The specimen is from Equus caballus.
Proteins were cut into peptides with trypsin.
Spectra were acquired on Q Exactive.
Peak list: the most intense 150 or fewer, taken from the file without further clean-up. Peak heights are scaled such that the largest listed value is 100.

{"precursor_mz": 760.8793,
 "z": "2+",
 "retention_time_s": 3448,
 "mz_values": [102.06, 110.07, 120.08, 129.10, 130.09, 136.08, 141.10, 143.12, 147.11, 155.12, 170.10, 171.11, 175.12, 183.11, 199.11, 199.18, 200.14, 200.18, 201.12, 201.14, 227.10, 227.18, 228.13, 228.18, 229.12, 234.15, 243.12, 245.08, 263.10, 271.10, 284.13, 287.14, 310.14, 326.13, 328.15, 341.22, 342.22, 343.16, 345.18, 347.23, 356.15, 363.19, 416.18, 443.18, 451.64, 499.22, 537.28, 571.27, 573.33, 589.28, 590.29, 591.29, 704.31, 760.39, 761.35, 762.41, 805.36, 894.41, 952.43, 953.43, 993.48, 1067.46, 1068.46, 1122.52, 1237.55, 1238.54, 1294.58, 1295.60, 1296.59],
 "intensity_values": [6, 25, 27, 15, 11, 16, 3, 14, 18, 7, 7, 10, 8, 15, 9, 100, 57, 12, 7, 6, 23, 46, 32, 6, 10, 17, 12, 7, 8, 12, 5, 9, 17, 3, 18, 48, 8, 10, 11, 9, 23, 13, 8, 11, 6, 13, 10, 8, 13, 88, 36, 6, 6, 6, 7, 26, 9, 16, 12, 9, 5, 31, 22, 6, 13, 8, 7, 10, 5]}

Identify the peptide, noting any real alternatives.
LINIDFTDPEESK
ID confidence: firm, 99%

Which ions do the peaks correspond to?
m/z 199.18: a2
m/z 589.28: y5
m/z 200.14: internal IN-CO
m/z 341.22: b3
m/z 227.18: b2
m/z 590.29: y5 isotope
m/z 228.13: internal IN
m/z 1067.46: y9
m/z 120.08: imm(F)
m/z 227.10: internal PE
m/z 356.15: internal PEE
m/z 1068.46: y9 isotope
m/z 147.11: y1
m/z 234.15: y2
m/z 129.10: y1-H2O
m/z 363.19: y3
m/z 952.43: y8
m/z 200.18: a2 isotope
m/z 443.18: internal TDPE
m/z 345.18: y3-H2O
m/z 130.09: y1-NH3
m/z 343.16: internal NID
m/z 229.12: internal ID
m/z 805.36: y7
m/z 199.11: internal PE-CO
m/z 953.43: y8 isotope
m/z 263.10: internal DF
m/z 571.27: y5-H2O
m/z 342.22: b3 isotope
m/z 201.12: internal ID-CO
m/z 1294.58: y11
m/z 201.14: internal IN-CO isotope
m/z 704.31: y6
m/z 591.29: y5 2nd isotope
m/z 102.06: imm(E)
m/z 228.18: b2 isotope
Probably co-isolated: GLIDEVNQDFTNR [z=2] - b2 171.11, y1 175.12, y4 537.28, y7 894.41, y8 993.48, y9 1122.52, y10 1237.55